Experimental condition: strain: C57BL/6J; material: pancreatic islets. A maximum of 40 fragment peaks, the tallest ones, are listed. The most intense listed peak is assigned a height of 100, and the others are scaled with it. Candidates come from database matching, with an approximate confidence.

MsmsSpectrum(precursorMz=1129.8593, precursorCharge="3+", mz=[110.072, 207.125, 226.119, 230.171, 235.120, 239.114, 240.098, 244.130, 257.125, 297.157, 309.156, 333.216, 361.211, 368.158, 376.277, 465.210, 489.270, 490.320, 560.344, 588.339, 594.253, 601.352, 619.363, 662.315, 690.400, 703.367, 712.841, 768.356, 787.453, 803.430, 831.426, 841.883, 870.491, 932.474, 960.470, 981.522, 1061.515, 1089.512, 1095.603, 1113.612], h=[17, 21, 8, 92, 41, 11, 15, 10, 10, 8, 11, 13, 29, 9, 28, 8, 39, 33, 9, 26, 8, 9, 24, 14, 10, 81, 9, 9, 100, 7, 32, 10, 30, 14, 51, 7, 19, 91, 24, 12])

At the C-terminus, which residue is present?
K = lysine.

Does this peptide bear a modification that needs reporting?
Yes, it has a TMT 6/10/11-plex tag on the N-terminus, phosphorylation on T19 and a TMT 6/10/11-plex tag on K24.

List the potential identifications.
(tmt)-MQVDQEEPHTEEQQQQPQT(ph)PAENK(tmt)
Match confidence: 0.99
Close rivals: none found

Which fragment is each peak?
m/z 376.28: y(1)
m/z 490.32: y(2)
m/z 619.36: y(3)
m/z 690.40: y(4)
m/z 787.45: y(5)
m/z 361.21: b(1)
m/z 489.27: b(2)
m/z 588.34: b(3)
m/z 703.37: b(4)
m/z 831.43: b(5)
m/z 960.47: b(6)
m/z 1089.51: b(7)
m/z 662.32: b(9)^2
m/z 712.84: b(10)^2
m/z 841.88: b(12)^2
m/z 601.35: y(3)-H2O
m/z 870.49: y(6)-H3PO4
m/z 1095.60: y(8)-H3PO4
m/z 768.36: b(11)-H2O^2
m/z 333.22: a(1)
m/z 560.34: a(3)
m/z 803.43: a(5)
m/z 932.47: a(6)
m/z 1061.52: a(7)
m/z 207.13: internal PH-CO
m/z 226.12: internal QP
m/z 235.12: internal PH
m/z 239.11: internal HT
m/z 257.13: internal QQ
m/z 368.16: internal HTE
m/z 465.21: internal EPHT
m/z 594.25: internal PHTEE
m/z 110.07: imm H
m/z 230.17: intact tag

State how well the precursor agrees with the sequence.
Taking 1129.8570 as the calculated m/z, the error equals +2.0 ppm.

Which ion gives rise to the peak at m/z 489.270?
m/z 489.270, ion b(2), the first 2 residues (MQ), charge 1+.

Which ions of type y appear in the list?
y1, y2, y3, y4 and y5.